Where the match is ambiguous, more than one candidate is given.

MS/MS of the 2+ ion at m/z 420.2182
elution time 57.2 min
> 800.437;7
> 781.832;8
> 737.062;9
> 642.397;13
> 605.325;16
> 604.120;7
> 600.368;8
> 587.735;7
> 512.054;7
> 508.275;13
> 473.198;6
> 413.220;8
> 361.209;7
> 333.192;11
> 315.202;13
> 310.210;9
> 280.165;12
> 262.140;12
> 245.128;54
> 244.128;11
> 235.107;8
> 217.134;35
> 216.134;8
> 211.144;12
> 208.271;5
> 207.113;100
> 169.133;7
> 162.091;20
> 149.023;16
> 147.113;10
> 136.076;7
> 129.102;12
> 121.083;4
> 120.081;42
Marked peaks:
147.113,y(1)
262.140,y(2)
361.209,y(3)
508.275,y(4)
605.325,y(5)
235.107,b(2)
129.102,y(1)-H2O
244.128,y(2)-H2O
207.113,a(2)
217.134,int FP-CO
245.128,int FP
120.081,imm. F
121.083,imm. F isotope
Best match: SFPFVS[+27.9949]K (0.90)
PTMs: formylation on S6; Calculated mass: 838.4225 Da; Error: -0.8 ppm; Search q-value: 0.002; Residues the ladder does not order: S1-F2

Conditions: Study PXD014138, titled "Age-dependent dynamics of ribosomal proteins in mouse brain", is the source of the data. Species of origin: Mus musculus. Sample conditions: strain: CD-1 IGS. Protease for the digest: trypsin. The experiment used Orbitrap Fusion as its mass spectrometer.